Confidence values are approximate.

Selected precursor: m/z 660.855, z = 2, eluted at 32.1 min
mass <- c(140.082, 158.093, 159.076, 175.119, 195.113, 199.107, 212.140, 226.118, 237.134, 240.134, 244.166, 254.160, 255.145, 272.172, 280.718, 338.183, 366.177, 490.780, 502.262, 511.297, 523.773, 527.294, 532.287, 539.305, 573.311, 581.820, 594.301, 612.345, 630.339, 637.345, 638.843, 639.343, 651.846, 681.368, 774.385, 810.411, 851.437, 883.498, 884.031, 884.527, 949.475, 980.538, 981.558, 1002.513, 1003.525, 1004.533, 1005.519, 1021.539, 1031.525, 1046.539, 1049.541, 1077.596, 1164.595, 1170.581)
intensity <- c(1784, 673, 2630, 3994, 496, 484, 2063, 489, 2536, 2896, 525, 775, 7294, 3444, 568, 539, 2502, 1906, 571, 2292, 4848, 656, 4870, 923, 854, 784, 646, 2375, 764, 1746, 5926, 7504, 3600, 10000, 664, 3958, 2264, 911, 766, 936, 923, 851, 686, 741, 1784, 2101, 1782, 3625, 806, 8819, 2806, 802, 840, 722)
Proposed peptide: ASVPREPGGPTPR
Probability correct: 0.99
Calculated monoisotopic mass: 1319.6946 Da
Intensity explained: 60%
Backbone bonds with an ion: 8 of 12
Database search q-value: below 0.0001
From protein: Phosphoribosylformylglycinamidine synthase (PFAS, F7DW21)
Residues: 1108-1120
Measured neutral mass: 1319.695 Da
Order not shown by the fragments: A1-S2, P4-R5, P7-G8, P10-T11
Marked peaks:
158.093	y1-NH3
159.076	b2
175.119	y1
199.107	int. PT
240.134	b3-H2O
254.160	y2-H2O
255.145	y2-NH3
272.172	y2
511.297	b5
523.773	y10-NH3^2
527.294	y5
532.287	y10^2
573.311	y11-NH3^2
581.820	y11^2
594.301	int. PREPGG
651.846	p-H2O^2
681.368	y7
810.411	y8
851.437	b9
1021.539	a11
1031.525	b11-H2O
1046.539	y10-NH3
1049.541	b11

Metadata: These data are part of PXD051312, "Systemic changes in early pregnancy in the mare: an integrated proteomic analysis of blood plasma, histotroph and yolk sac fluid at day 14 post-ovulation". The sample was taken from Equus caballus. Enzyme used for proteolysis: trypsin. Fragmentation was carried out by HCD.